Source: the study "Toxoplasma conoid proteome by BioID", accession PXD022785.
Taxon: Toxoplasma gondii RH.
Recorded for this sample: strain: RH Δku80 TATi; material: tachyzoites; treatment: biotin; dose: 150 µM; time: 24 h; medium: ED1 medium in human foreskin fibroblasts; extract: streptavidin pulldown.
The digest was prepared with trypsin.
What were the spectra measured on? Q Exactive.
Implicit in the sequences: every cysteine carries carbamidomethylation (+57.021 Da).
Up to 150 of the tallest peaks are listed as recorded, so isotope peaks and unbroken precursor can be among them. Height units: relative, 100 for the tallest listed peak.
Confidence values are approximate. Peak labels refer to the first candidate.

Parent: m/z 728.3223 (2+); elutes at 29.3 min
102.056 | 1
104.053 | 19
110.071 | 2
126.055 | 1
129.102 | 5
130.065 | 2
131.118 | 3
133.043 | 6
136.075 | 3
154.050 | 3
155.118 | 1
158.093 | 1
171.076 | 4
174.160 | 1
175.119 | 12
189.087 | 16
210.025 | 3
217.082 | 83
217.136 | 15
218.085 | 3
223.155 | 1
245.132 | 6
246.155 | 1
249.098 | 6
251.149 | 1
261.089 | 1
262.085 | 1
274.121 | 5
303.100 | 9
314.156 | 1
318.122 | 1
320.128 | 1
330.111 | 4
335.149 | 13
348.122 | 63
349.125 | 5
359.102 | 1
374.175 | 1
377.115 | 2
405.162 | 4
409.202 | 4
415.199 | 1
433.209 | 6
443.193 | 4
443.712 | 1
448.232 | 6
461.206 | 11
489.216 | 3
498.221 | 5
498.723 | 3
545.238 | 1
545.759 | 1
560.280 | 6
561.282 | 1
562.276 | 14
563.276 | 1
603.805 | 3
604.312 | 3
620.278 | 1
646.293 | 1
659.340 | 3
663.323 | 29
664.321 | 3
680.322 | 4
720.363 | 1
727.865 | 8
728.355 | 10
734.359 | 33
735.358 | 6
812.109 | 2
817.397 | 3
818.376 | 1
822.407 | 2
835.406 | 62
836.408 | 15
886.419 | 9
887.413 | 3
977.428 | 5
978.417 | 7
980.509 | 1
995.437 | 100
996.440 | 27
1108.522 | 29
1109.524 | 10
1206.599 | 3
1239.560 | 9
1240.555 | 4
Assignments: y8+ 995.437, b2+ 217.082, b3+ 348.122, y7+ 835.406, y6+ 734.359, y9+ 1108.522, y5+ 663.323, y8+ 13C 996.440, immonium M 104.053, a2+ 189.087, y7+ 13C 836.408, internal-ML-CO 217.136, y4+ 562.276, y2+ 335.149, y1+ 175.119, b4+ 461.206, y9+ 13C 1109.524, y10+ 1239.560, y8-NH3+ 978.417, immonium C(cam) 133.043, internal-ML 245.132, y3+ 448.232, a4+ 433.209, y6+ 13C 735.358, y8++ 498.221, internal-LC 274.121, y8-H2O+ 977.428, b3+ 13C 349.125, internal-MLC 405.162, y10+ 13C 1240.555, b3-H2O+ 330.111, y7-H2O++ 409.202, b4-H2O+ 443.193, y8-H2O++ 489.216, y5+ 13C 664.321, b2+ 13C 218.085, y7-H2O+ 817.397, y8++ 13C 498.723, internal-CT 262.085, y7-NH3+ 818.376, y9-H2O++ 545.759, y5-NH3+ 646.293, y4+ 13C 563.276, immonium E 102.056, y10++ 620.278, internal-EML 374.175, a3+ 320.128, internal-EM 261.089, y2-NH3+ 318.122, y1-NH3+ 158.093
Proposed sequence: SEMLCTATNLCR (high, 99%)
Molecular formula: C56H98N18O21S3
Precursor error: -1.1 ppm
Matched intensity: 85%
Bonds covered: 10 of 11
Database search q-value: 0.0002
Observed mass: 1454.630 Da
Order not fixed by the main ion series: S1-E2